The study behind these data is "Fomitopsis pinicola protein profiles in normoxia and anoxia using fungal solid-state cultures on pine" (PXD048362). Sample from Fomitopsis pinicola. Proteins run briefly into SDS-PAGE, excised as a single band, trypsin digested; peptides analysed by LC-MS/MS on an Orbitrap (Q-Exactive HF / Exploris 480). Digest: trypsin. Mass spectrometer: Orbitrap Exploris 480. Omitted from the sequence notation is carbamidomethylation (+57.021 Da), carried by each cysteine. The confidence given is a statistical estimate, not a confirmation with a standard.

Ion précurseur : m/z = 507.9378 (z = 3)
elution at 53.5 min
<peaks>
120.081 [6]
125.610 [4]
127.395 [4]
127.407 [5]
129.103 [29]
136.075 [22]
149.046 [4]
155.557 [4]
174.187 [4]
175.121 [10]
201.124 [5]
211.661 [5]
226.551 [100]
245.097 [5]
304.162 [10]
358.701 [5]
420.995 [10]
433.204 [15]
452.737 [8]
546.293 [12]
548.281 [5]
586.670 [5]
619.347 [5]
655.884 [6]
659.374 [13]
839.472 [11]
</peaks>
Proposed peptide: VKDLYPM[Oxidation]LLEER
ID confidence: confident
Modified residues: oxidation on M7 | Molecular formula: C68H112N16O21S | Precursor neutral mass: 1520.792 Da
Peak labels:
<peaks>
120.081 [6] none
125.610 [4] none
127.395 [4] none
127.407 [5] none
129.103 [29] none
136.075 [22] imm Y
149.046 [4] none
155.557 [4] none
174.187 [4] none
175.121 [10] y(1)
201.124 [5] none
211.661 [5] none
226.551 [100] none
245.097 [5] none
304.162 [10] y(2)
358.701 [5] b(6)(2+)
420.995 [10] none
433.204 [15] y(3)
452.737 [8] none
546.293 [12] y(4)
548.281 [5] none
586.670 [5] none
619.347 [5] b(5)
655.884 [6] none
659.374 [13] y(5)
839.472 [11] none
</peaks>